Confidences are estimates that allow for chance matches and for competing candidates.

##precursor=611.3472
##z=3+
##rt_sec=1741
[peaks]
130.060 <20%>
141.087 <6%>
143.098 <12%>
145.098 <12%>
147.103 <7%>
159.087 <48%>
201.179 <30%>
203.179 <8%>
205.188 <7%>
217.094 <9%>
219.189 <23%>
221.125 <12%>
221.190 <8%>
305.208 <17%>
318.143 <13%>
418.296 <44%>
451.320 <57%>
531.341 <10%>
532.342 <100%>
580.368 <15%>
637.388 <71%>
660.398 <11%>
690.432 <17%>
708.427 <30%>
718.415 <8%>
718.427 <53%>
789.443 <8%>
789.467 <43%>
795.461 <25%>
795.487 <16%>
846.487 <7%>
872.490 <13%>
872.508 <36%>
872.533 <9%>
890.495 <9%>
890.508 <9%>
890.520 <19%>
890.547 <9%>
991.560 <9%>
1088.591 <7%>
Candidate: (+304.21)-LNWATFSAGEK(+304.21) (99%)
Modifications: an iTRAQ 8-plex tag on the N-terminus and an iTRAQ 8-plex tag on K11 | Calculated mass: 1831.0090 Da | Error: +5.9 ppm | Measured neutral mass: 1831.020 Da | Residues whose order the peaks leave open: none
Marked peaks: 451.320 y1, 580.368 y2, 637.388 y3, 708.427 y4, 795.461 y5, 418.296 b1, 532.342 b2, 718.415 b3, 789.467 b4, 890.508 b5, 872.490 b5-H2O, 690.432 a3

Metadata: Organism(s): Arachis hypogaea. Conditions of this sample: run type: fraction series; material: shell; extract: high-pH reversed-phase peptide fraction; itraq channels: mixed treatment conditions. Digestion enzyme: trypsin. For these measurements the instrument was TripleTOF 5600.